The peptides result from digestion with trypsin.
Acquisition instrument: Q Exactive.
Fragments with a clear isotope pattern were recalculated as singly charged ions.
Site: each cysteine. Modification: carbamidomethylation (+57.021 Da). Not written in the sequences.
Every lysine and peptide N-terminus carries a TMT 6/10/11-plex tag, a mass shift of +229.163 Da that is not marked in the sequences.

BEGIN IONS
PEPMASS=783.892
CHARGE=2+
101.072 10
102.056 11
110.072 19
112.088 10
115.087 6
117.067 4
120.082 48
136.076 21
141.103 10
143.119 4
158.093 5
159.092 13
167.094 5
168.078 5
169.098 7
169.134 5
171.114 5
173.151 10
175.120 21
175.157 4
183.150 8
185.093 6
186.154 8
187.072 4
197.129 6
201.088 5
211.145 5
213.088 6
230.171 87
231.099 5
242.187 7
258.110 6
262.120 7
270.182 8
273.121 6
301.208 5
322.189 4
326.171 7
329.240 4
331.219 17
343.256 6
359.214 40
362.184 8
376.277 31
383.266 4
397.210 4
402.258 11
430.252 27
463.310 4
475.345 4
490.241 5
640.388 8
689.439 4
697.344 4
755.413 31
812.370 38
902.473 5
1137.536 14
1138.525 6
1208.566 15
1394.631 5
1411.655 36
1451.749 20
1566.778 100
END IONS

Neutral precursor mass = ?
The expression (m/z − 1.00728) × 2 evaluates to 1565.769 Da.

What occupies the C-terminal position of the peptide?
Aspartate, symbol D.

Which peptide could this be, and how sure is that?
EAPLDFNNFRD (confidence 99%)

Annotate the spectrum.
E immonium (102.056), R-NH3 immonium (112.088), F immonium (120.082), tag ion (230.171), y2-NH3 (273.121), internal-PLD (326.171), a1 (331.219), b1 (359.214), internal-APLD (397.210), a2 (402.258), b2 (430.252), b4 (640.388), b5 (755.413), y6 (812.370), b6 (902.473), y9 (1137.536), y10 (1208.566), p (1566.778)

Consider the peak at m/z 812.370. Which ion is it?
m/z 812.370 is y6: the last 6 residues (FNNFRD), charge 1+.

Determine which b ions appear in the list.
b1, b2, b4, b5 and b6.

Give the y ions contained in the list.
y6, y9 and y10.